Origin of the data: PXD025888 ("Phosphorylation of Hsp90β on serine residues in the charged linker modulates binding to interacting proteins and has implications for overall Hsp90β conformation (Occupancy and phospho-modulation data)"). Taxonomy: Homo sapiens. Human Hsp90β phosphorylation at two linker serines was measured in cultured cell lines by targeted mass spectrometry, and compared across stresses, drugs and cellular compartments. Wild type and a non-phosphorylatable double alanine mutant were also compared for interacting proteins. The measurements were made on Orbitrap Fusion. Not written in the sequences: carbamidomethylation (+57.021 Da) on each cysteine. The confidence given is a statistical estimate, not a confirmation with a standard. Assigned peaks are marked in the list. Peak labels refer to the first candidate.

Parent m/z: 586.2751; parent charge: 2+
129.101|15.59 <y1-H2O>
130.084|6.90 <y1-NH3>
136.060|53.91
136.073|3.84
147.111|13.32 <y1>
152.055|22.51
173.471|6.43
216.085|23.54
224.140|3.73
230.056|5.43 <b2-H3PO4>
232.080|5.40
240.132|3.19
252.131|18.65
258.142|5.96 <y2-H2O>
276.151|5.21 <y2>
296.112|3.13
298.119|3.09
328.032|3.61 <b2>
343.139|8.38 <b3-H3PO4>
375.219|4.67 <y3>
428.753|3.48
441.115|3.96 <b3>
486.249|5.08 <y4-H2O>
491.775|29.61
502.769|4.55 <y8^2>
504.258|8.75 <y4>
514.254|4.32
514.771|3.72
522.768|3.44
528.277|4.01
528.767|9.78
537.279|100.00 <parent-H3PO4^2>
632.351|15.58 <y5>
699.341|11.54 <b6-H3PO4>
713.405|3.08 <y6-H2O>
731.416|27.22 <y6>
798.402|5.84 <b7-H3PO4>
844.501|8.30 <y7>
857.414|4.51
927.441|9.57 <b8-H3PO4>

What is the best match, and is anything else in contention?
1. S[+79.9663]CLVKEVEK (confidence 99%)

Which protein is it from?
Kinesin-like protein KIF2C (KIF2C, Q99661), residues 192 to 200.